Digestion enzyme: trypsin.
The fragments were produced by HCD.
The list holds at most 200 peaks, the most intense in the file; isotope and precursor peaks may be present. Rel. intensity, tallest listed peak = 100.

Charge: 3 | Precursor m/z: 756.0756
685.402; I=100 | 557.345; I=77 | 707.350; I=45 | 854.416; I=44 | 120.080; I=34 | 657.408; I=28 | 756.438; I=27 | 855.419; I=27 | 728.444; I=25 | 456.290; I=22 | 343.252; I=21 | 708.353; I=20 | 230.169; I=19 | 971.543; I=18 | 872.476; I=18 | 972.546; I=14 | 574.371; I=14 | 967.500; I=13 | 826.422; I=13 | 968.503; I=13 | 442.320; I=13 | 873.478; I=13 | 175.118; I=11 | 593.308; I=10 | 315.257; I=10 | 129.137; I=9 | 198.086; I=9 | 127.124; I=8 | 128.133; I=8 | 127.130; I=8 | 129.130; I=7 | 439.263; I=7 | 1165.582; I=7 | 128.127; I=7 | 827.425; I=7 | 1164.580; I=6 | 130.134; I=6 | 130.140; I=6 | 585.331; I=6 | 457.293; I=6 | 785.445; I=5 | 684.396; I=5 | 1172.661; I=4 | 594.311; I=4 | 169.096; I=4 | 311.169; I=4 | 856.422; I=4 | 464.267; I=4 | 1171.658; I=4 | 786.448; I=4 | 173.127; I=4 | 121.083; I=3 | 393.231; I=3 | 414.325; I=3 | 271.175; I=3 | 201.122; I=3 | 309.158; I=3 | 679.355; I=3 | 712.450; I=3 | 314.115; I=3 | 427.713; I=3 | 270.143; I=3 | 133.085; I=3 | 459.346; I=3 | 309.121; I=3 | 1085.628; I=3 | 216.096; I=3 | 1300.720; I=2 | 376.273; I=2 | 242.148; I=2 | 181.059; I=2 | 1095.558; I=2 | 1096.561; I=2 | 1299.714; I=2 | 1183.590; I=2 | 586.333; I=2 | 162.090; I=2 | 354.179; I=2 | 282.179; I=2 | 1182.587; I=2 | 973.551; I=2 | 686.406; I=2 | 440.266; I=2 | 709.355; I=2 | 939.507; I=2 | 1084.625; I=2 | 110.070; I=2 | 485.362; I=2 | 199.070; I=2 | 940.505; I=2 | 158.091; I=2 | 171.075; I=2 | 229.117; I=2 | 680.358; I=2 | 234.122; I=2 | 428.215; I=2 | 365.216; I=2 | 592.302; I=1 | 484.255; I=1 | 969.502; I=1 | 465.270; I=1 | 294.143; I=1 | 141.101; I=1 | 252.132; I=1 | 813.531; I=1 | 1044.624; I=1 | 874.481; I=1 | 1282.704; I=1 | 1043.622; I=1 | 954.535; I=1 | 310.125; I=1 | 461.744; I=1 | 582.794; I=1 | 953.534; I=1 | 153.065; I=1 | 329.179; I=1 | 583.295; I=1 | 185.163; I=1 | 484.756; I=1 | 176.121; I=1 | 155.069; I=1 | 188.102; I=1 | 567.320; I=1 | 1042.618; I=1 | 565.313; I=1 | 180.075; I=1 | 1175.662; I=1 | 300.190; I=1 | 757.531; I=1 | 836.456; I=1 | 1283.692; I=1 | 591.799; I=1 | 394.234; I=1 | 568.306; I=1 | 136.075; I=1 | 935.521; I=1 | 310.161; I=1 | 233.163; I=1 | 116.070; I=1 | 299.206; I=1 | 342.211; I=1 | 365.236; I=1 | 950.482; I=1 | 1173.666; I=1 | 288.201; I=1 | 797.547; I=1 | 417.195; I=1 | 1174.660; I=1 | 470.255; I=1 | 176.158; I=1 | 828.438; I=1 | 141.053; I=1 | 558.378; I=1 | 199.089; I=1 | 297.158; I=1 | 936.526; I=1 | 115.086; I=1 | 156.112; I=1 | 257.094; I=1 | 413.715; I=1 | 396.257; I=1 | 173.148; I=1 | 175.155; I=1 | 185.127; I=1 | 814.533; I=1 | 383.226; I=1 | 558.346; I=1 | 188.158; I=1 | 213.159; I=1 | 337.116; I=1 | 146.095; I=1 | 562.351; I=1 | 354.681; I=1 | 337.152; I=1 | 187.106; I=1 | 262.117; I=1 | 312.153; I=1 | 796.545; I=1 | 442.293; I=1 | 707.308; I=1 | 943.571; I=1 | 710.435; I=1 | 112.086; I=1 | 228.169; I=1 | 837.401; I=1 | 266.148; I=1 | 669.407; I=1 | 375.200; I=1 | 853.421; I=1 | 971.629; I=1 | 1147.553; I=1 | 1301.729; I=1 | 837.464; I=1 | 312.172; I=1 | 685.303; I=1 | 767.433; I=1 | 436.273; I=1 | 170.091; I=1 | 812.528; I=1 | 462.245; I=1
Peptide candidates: {"[+229.1629]-YAENFIQSIVSTVEPALR": 0.99}
PTMs: a TMT 6/10/11-plex tag on the N-terminus | Elemental formula: C100[13C]4H165N24[15N]O31 | Error: -7.0 ppm | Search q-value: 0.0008 | Precursor neutral mass: 2265.205 Da | Peptide ends: one end was not made by the enzyme
Labelled peaks: 112.09 is Imm-R-NH3, 120.08 is Imm-F, 121.08 is Imm-F+i, 127.12 is reporter ion, 127.13 is reporter ion, 128.13 is reporter ion, 128.13 is reporter ion, 129.13 is reporter ion, 129.14 is reporter ion, 130.13 is reporter ion, 130.14 is reporter ion, 136.08 is Imm-Y, 158.09 is y_1-NH3, 175.12 is y_1, 176.12 is y_1+i, 230.17 is intact tag, 271.18 is y_2-NH3, 282.18 is int. PAL, 288.20 is y_2, 300.19 is int. SIV, 311.17 is int. IQS-H2O, 312.17 is int. IQS-H2O+i, 329.18 is int. IQS, 342.21 is y_3-NH3, 365.24 is a_1, 375.20 is int. NFI, 393.23 is b_1, 394.23 is b_1+i, 417.20 is int. STVE, 436.27 is a_2, 439.26 is y_4-NH3, 440.27 is y_4-NH3+i, 456.29 is y_4, 457.29 is y_4+i, 464.27 is b_2, 465.27 is b_2+i, 565.31 is a_3, 567.32 is y_5-H2O, 568.31 is y_5-NH3, 585.33 is y_5, 586.33 is y_5+i, 593.31 is b_3, 594.31 is b_3+i, 679.36 is a_4, 680.36 is a_4+i, 684.40 is y_6, 707.35 is b_4, 708.35 is b_4+i, 709.36 is b_4+2i, 767.43 is y_7-H2O, 785.45 is y_7, 786.45 is y_7+i, 826.42 is a_5, 827.43 is a_5+i, 854.42 is b_5, 855.42 is b_5+i, 856.42 is b_5+2i, 872.48 is y_8, 873.48 is y_8+i, 874.48 is y_8+2i, 939.51 is a_6, 940.51 is a_6+i, 950.48 is b_6-NH3, 953.53 is y_9-H2O, 954.54 is y_9-H2O+i, 967.50 is b_6, 968.50 is b_6+i, 969.50 is b_6+2i, 971.54 is y_9, 972.55 is y_9+i, 973.55 is y_9+2i, 1084.63 is y_10, 1095.56 is b_7, 1096.56 is b_7+i, 1164.58 is b_8-H2O, 1165.58 is b_8-H2O+i, 1171.66 is y_11, 1172.66 is y_11+i, 1173.67 is y_11+2i, 1174.66 is y_11+3i, 1182.59 is b_8, 1183.59 is b_8+i, 1299.71 is y_12, 1300.72 is y_12+i, 1301.73 is y_12+2i